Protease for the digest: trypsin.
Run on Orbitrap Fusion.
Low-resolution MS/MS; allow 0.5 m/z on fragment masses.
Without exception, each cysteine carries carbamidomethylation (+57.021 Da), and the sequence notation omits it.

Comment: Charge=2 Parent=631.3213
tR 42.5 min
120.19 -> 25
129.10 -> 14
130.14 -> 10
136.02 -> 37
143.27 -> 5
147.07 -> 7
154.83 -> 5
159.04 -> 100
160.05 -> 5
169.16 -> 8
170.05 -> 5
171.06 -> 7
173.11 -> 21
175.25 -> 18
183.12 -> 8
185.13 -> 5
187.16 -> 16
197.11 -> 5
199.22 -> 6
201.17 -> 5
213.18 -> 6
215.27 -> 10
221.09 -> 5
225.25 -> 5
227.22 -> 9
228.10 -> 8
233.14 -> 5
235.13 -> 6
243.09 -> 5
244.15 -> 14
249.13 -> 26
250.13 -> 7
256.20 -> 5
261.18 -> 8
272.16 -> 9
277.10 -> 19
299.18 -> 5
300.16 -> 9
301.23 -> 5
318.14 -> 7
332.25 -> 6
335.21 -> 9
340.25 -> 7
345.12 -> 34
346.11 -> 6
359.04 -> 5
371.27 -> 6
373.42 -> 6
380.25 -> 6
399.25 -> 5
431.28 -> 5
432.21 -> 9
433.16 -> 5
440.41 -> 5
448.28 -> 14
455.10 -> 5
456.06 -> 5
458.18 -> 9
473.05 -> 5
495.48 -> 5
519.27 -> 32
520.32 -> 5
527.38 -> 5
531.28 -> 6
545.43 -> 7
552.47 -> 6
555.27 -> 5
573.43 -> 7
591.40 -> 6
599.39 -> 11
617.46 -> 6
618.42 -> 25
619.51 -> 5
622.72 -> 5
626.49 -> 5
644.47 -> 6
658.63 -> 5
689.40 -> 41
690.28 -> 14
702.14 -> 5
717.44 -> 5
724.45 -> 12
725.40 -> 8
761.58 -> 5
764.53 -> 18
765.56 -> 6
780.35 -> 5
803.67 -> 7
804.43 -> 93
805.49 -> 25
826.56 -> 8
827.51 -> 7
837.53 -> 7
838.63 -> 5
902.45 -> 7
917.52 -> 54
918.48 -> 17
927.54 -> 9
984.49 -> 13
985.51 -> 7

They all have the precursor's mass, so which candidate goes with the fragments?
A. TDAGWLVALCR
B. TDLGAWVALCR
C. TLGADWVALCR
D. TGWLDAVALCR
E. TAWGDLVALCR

D, i.e. TGWLDAVALCR.

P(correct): 0.99
Marked peaks: 175.25 y_1; 335.21 y_2; 448.28 y_3; 519.27 y_4; 618.42 y_5; 689.40 y_6; 804.43 y_7; 917.52 y_8; 345.12 b_3; 458.18 b_4; 573.43 b_5; 644.47 b_6; 927.54 b_9; 318.14 y_2-NH3; 431.28 y_3-NH3; 555.27 b_5-H2O; 520.32 y_4 isotope; 619.51 y_5 isotope; 690.28 y_6 isotope; 805.49 y_7 isotope; 918.48 y_8 isotope